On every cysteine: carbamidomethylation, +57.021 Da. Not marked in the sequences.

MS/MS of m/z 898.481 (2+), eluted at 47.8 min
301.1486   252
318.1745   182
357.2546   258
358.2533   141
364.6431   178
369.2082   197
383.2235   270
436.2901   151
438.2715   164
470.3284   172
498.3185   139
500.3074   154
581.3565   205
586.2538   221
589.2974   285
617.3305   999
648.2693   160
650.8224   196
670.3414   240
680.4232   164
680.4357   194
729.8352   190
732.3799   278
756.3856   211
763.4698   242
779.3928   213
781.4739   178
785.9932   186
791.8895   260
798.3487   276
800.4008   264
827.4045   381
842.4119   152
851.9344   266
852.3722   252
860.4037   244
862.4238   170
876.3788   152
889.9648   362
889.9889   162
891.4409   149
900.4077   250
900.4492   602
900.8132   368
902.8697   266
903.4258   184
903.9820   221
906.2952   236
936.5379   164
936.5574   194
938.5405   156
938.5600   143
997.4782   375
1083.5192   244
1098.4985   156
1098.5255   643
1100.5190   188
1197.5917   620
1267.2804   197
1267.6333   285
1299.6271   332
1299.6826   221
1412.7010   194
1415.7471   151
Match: VVSVLTVTHQDWLNGK
Certainty: 0.90
PTMs: none
Chemical formula: C81H130N22O24
Calculated mass: 1794.9628 Da
Explained intensity: 27%
Precursor neutral mass: 1794.947 Da
Residues the ladder does not order: V1-T6, Q10-D11, W12-L13, N14-K16
Fragment ions: 301.1486 -> y3-NH3, 318.1745 -> y3, 581.3565 -> b6-H2O, 617.3305 -> y5, 680.4357 -> b7-H2O, 781.4739 -> b8-H2O, 842.4119 -> y7-H2O, 889.9648 -> p-NH3(2+), 936.5379 -> b9, 997.4782 -> y8, 1098.5255 -> y9, 1197.5917 -> y10

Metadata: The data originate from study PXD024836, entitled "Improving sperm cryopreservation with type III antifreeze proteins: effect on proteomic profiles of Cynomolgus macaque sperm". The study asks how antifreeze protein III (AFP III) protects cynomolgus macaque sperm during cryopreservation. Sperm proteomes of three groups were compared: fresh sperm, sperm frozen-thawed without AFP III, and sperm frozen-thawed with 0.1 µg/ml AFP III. Conditions of this sample: organism: Macaca fascicularis; material: sperm. Proteolysis was carried out with trypsin. The instrument in this experiment was timsTOF Pro.